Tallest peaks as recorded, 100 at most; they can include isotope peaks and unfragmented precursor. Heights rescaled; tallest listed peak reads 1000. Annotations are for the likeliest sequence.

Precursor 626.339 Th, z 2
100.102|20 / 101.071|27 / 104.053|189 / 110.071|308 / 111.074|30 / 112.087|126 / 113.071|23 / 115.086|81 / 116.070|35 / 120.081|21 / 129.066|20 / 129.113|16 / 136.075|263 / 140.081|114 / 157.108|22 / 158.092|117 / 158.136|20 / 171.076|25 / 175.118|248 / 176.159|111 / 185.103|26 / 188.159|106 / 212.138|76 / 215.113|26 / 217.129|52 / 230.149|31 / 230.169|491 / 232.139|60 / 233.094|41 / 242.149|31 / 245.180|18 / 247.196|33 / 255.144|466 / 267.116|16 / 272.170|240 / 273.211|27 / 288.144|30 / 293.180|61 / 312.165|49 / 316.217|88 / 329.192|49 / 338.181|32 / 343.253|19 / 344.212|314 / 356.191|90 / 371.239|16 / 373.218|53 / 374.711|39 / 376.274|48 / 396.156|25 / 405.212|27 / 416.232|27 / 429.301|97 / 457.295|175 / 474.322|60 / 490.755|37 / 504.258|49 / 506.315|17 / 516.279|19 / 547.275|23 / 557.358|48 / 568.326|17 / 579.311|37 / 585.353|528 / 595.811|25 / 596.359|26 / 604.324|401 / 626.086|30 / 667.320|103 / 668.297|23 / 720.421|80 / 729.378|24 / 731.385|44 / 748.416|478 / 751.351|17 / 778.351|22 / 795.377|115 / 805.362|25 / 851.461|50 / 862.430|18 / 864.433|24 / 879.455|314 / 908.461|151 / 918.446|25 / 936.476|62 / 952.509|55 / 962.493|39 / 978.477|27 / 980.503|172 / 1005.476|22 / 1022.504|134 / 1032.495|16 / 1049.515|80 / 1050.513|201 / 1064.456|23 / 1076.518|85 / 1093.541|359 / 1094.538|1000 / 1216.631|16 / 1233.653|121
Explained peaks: 175.118 -> y1; 272.170 -> y2; 373.218 -> y3; 504.258 -> y4; 667.320 -> y5; 795.377 -> y6; 908.461 -> y7; 344.212 -> b1; 457.295 -> b2; 585.353 -> b3; 748.416 -> b4; 879.455 -> b5; 980.503 -> b6; 157.108 -> y1-H2O; 158.092 -> y1-NH3; 255.144 -> y2-NH3; 356.191 -> y3-NH3; 778.351 -> y6-NH3; 568.326 -> b3-NH3; 731.385 -> b4-NH3; 862.430 -> b5-NH3; 962.493 -> b6-H2O; 316.217 -> a1; 429.301 -> a2; 557.358 -> a3; 720.421 -> a4; 851.461 -> a5; 952.509 -> a6; 233.094 -> internal MT; 242.149 -> internal LQ; 396.156 -> internal YMT; 405.212 -> internal LQY; 101.071 -> Imm-Q; 104.053 -> Imm-M; 112.087 -> Imm-R-NH3; 129.113 -> Imm-R; 136.075 -> Imm-Y; 230.169 -> whole tag
Possible sequences:
  [+229.1629]-NLQYMTPR 99%
Chemical formula: C52[13C]4H91N14[15N]O15S
Calculated monoisotopic mass: 1250.6644 Da
Matched intensity: 54%
Bond coverage: 7 of 7
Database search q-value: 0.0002
Organism: Nematostella vectensis
Measured neutral mass: 1250.663 Da
Order not shown by the fragments: none

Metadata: Sample organism: Nematostella vectensis. Conditions of this sample: material: decellularized mesoglea (extracellular matrix). The proteins had been digested by trypsin. Spectra from Q Exactive.